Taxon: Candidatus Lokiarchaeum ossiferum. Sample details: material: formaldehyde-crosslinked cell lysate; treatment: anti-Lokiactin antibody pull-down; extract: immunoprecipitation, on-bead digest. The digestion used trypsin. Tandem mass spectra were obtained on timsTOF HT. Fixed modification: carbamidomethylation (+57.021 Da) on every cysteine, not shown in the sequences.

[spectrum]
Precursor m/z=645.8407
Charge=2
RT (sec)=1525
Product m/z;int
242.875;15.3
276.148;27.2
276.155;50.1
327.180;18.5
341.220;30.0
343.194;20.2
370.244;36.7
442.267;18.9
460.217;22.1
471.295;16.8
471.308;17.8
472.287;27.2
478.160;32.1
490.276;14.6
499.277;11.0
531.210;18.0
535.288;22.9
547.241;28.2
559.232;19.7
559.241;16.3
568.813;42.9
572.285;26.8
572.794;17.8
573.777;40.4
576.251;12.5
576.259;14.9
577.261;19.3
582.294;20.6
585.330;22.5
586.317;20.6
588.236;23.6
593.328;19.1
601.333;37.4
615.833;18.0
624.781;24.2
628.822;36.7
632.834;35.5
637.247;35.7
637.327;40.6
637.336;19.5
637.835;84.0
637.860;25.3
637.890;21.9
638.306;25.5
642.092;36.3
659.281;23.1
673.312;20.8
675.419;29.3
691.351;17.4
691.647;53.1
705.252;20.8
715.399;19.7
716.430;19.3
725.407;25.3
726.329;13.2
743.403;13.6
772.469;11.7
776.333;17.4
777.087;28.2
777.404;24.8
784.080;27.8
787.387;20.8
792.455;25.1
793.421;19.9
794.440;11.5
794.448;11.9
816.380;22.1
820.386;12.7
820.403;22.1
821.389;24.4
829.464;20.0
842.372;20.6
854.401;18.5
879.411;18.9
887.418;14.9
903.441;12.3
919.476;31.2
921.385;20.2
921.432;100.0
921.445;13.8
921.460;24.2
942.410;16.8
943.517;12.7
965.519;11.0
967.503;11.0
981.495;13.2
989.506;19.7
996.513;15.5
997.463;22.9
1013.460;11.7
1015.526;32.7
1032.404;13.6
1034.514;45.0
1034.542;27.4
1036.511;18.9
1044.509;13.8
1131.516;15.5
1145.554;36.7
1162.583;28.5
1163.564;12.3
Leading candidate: KQITMLNADEK (0.99)
PTMs: none | Chemical formula: C54H95N15O19S | Explained intensity: 20% | Backbone bonds with an ion: 8 of 10 | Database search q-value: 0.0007 | Source protein: Uncharacterized protein (NEF87_002732, A0ABY6HVR2) | Protein's organism: Candidatus Lokiarchaeum
Fragment matches:
y2 276.155
y5 576.259
y7 820.386
y8 921.432
y9 1034.514
y10 1162.583
b3 370.244
b4 471.295
b7 829.464
b9 1015.526
b10^2 572.794
y5-NH3 559.232
y8-H2O 903.441
y10-NH3 1145.554
precursor-NH3^2 637.327